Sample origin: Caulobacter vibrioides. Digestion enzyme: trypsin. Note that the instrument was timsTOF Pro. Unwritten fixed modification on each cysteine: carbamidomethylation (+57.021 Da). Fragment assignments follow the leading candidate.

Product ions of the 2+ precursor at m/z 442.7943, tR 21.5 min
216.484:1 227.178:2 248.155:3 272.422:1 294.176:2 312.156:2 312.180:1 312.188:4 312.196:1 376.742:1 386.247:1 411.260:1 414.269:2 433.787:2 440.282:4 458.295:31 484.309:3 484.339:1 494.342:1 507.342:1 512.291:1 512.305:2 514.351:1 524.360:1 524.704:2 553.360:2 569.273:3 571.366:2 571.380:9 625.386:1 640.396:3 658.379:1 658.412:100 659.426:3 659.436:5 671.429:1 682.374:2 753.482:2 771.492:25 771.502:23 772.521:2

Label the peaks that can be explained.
{"227.178": "b2+", "386.247": "y7++", "411.260": "internal ISLP", "433.787": "parent-H2O++", "440.282": "y4-H2O+", "458.295": "y4+", "553.360": "y5-H2O+", "571.380": "y5+", "640.396": "y6-H2O+", "658.412": "y6+", "753.482": "y7-H2O+", "771.502": "y7+"}

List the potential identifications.
IISLPLTK
Confidence: confident

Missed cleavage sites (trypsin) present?
No missed sites.

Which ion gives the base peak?
Identity of m/z 658.412: y6+ - the last 6 residues (SLPLTK), charge 1+.